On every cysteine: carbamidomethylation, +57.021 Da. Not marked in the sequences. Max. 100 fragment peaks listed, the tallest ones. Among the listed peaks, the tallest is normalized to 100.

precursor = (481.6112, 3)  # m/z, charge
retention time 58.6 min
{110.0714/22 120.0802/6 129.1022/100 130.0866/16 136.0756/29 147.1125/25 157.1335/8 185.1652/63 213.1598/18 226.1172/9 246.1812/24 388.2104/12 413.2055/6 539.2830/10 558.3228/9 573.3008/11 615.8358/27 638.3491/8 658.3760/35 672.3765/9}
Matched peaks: {"y1 +K": 147.1125, "y2 +V": 246.1812, "y6": 658.3760, "y10^2": 558.3228, "y11^2 +D": 615.8358, "y12^2 +I": 672.3765, "b2 +VI": 213.1598, "y1-H2O": 129.1022, "y1-NH3": 130.0866, "a2": 185.1652, "int(PSVE)": 413.2055}
Interpretation: VIDKSNKPSVEVK
Confidence in the match: very high, 99%
Other candidates: nothing close
Chemical formula: C63H111N17O21
Precursor error: -1.6 ppm
Explained intensity: 75%
Protein's organism: Caenorhabditis elegans
Neutral mass: 1441.812 Da
Order not fixed by the main ion series: K4-K7, P8-E11

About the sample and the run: Sampled organism(s): Caenorhabditis elegans. Sample details: material: whole animals, neuronal proteins labelled by TurboID; genotype: pan-neuronal pkc-1(A160E) gain of function; pan-neuronal TurboID; time: young adult; extract: streptavidin-enriched proteins, total peptides. Proteolysis: trypsin. Data were collected with HCD fragmentation on Q Exactive HF.